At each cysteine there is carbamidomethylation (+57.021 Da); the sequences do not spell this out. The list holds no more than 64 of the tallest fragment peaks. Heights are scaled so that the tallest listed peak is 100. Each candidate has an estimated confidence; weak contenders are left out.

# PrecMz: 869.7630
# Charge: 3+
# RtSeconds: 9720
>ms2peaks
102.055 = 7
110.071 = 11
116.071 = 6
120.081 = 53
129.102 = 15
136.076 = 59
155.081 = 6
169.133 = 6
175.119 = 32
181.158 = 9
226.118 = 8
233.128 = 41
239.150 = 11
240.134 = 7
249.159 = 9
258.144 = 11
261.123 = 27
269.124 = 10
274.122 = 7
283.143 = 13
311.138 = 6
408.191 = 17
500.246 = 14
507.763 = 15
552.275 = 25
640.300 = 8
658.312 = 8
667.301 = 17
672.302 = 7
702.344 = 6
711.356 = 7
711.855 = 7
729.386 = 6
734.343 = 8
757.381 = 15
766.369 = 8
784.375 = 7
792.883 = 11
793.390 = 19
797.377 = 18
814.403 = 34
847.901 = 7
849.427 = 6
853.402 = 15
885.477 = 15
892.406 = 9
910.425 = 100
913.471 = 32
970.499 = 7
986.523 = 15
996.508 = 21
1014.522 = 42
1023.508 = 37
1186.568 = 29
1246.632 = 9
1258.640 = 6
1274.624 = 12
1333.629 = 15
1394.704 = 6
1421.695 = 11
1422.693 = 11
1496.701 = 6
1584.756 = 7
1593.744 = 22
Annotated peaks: {"910.425": "y8", "136.076": "Imm-Y", "120.081": "b2-NH3^2", "1014.522": "b10", "233.128": "internal PY-CO", "1023.508": "y9", "814.403": "b8", "175.119": "y1", "913.471": "b9", "1186.568": "y10", "261.123": "internal PY", "552.275": "y4", "1593.744": "y13", "996.508": "b10-H2O", "793.390": "b14^2+i", "797.377": "y13^2", "408.191": "internal PYF", "667.301": "y5", "885.477": "a9", "507.763": "b10^2", "986.523": "a10", "853.402": "y7", "1333.629": "y11", "757.381": "b7", "500.246": "b4", "283.143": "internal YF-CO", "1274.624": "b12", "258.144": "internal ASV", "1422.693": "b13+i", "792.883": "b14^2", "1421.695": "b13", "239.150": "b2-NH3", "892.406": "y8-H2O", "1246.632": "a12", "766.369": "y6", "658.312": "b6", "640.300": "b6-H2O", "226.118": "y3^2", "847.901": "y14^2", "711.855": "b13^2+i", "1584.756": "b14", "240.134": "internal ASV-H2O", "711.356": "b13^2", "784.375": "b14-NH3^2", "102.055": "Imm-E", "311.138": "internal YF", "1496.701": "y12", "849.427": "b15^2", "729.386": "a7", "702.344": "b13-H2O^2"}
Call: VREDASVGVTPYFYIGSVDTFER (prob. 99%)
PTMs: none
Molecular formula: C118H175N29O38
Calculated mass: 2606.2653 Da
Intensity explained: 89%
Stretches of unproven order: V1-D4, A5-S6, F21-E22

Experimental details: Sampled organism(s): Brugia malayi. Conditions of this sample: material: whole worms; time: adult male; treatment: PNGase F deglycosylation in 18O water; extract: total tryptic peptides (no enrichment). Proteolysis: trypsin. Data acquired on Q Exactive.